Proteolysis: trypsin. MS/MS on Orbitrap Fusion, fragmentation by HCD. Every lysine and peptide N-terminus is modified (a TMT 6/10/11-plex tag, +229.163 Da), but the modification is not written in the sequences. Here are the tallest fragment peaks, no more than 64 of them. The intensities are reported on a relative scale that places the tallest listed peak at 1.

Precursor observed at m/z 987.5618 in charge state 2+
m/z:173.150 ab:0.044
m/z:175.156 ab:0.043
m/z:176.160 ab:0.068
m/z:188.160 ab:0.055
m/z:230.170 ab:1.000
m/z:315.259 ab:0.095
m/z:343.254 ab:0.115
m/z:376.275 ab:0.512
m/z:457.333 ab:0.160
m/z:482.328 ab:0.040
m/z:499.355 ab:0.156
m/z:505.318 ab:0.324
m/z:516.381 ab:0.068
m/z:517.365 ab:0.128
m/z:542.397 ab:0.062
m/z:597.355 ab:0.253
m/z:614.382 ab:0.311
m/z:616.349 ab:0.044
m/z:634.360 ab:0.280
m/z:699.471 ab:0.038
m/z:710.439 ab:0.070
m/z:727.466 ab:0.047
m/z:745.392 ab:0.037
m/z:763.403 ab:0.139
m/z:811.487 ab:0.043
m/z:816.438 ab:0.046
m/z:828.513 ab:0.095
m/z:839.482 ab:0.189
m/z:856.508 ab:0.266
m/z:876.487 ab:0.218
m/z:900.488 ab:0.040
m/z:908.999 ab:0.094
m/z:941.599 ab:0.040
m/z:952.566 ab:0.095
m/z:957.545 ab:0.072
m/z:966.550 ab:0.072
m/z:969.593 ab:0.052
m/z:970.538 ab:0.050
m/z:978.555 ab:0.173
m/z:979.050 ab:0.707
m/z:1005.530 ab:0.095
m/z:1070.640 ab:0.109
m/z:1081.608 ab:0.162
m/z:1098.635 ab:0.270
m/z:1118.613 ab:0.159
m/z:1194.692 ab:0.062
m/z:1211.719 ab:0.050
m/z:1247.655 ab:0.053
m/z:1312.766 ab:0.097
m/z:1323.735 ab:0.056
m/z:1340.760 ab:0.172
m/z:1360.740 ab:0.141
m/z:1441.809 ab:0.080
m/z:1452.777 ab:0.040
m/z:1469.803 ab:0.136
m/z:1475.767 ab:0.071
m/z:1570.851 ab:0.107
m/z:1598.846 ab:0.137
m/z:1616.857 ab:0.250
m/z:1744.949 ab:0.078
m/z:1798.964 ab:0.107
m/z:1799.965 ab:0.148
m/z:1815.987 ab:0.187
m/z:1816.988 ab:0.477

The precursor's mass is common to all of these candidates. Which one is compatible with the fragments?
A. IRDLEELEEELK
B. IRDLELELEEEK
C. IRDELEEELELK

B: IRDLELELEEEK.

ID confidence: 0.99
What each peak is: whole tag at 230.170, parent-NH3++ at 979.050, y(1) at 376.275, y(2) at 505.318, b(3) at 614.382, y(3) at 634.360, b(7) at 1098.635, b(5) at 856.508, b(3)-NH3 at 597.355, y(5) at 876.487, b(5)-NH3 at 839.482, parent-H2O++ at 978.555, b(9) at 1340.760, b(7)-NH3 at 1081.608, y(7) at 1118.613, b(2) at 499.355, y(9) at 1360.740, y(4) at 763.403, b(11) at 1598.846, b(10) at 1469.803, b(1) at 343.254, a(7) at 1070.640, a(11) at 1570.851, a(9) at 1312.766, y(6) at 1005.530, b(6)-NH3 at 952.566, a(1) at 315.259, a(5) at 828.513, a(10) at 1441.809, y(10) at 1475.767, b(4)-NH3 at 710.439, b(8)-NH3 at 1194.692, b(9)-NH3 at 1323.735, y(8) at 1247.655, b(6) at 969.593, b(8) at 1211.719, b(4) at 727.466, y(11)++ at 816.438, y(3)-H2O at 616.349, b(10)-NH3 at 1452.777, b(2)-NH3 at 482.328, a(6) at 941.599, a(4) at 699.471, y(4)-H2O at 745.392